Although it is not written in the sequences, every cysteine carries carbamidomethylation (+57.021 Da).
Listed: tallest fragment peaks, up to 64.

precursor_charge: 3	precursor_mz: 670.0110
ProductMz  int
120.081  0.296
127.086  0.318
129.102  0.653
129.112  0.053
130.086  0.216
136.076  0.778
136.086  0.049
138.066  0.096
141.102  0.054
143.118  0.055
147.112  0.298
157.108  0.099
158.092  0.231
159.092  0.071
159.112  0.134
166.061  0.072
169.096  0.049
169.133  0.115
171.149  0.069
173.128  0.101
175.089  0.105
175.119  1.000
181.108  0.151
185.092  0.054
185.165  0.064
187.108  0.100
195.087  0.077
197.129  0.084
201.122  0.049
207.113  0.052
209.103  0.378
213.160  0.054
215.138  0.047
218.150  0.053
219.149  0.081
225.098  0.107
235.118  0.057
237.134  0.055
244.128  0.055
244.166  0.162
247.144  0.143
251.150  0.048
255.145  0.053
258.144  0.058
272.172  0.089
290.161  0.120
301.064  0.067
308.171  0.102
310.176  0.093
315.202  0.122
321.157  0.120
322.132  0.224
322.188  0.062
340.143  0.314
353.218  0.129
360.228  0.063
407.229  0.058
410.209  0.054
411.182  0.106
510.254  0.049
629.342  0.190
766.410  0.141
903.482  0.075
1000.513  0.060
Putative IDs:
1. AMHAVLDRNPHHGIHFR | very strong
Modified residues: none
Elemental formula: C88H134N32O21S
Calculated mass: 2007.0122 Da
Error: -0.5 ppm
Share of listed intensity explained: 34%
Precursor neutral mass: 2007.011 Da
Residues whose order the peaks leave open: A1-H3, L6-N9, G13-H15
Marked peaks: imm F 120.081, imm R 129.112, y1-H2O 157.108, y1-NH3 158.092, a2 175.089, y1 175.119, internal-HAV 308.171, b3-H2O 322.132, y2 322.188, b3 340.143, b4 411.182, b5 510.254, y5 629.342, y6 766.410, y7 903.482, y8 1000.513

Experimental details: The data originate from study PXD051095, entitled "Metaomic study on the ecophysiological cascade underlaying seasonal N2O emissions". Long-term metaproteomics, resolved with metagenomes, was combined with ex situ kinetic tests to study the ecophysiology of a nitrous oxide (N2O)-emitting wastewater treatment plant community across seasons. The aim was to find the environmental and operational triggers of nitrification imbalance that lead to N2O emissions. Runs are activated sludge biomass samples collected over time. Conditions of this sample: organism: wastewater treatment plant microbial community; extract: total protein, tryptic peptides. Peptides were generated by digestion with trypsin. Precursors were fragmented using HCD; instrument: Q Exactive Plus.